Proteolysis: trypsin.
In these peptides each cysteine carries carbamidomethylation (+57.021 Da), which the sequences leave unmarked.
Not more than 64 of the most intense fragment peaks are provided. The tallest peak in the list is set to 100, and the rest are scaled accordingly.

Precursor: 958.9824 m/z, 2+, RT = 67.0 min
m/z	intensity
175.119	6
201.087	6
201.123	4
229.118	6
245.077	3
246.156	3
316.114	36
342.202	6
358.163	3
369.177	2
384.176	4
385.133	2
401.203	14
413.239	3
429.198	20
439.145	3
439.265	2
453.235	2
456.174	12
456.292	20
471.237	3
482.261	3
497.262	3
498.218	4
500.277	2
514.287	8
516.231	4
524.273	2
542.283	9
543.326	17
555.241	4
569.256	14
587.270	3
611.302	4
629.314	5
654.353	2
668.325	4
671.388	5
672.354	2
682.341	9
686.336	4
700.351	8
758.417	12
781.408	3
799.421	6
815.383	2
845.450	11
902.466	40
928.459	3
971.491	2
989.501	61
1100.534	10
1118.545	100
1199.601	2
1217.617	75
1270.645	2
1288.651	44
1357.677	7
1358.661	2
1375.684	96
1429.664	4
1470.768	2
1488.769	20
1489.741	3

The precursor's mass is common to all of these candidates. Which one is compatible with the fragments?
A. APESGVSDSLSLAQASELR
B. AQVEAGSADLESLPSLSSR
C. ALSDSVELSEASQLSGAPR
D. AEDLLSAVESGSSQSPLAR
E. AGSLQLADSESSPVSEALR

Option D: AEDLLSAVESGSSQSPLAR. The b and y ion matches total 1 for A, 2 for B, 1 for C, 22 for D and 2 for E.

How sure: 99%
Fragment matches:
- 1118.55: y11
- 1375.68: y14
- 1217.62: y12
- 989.50: y10
- 1288.65: y13
- 902.47: y9
- 316.11: b3
- 456.29: y4
- 429.20: b4
- 1488.77: y15
- 543.33: y5
- 401.20: a4
- 758.42: y7
- 845.45: y8
- 1100.53: y11-H2O
- 542.28: b5
- 682.34: b7-H2O
- 514.29: a5
- 700.35: b7
- 1357.68: y14-H2O
- 229.12: int DL
- 175.12: y1
- 342.20: int DLL
- 799.42: b8
- 201.09: b2
- 671.39: y6
- 629.31: b6
- 611.30: b6-H2O
- 201.12: int LS
- 246.16: y2
- 358.16: int EDL
- 781.41: b8-H2O
- 245.08: int ED
- 928.46: b9
- 1199.60: y12-H2O
- 971.49: y10-H2O
- 439.27: y4-NH3
- 524.27: b5-H2O
- 654.35: y6-NH3
- 672.35: a7
- 1358.66: y14-NH3
- 1470.77: y15-H2O
- 1270.65: y13-H2O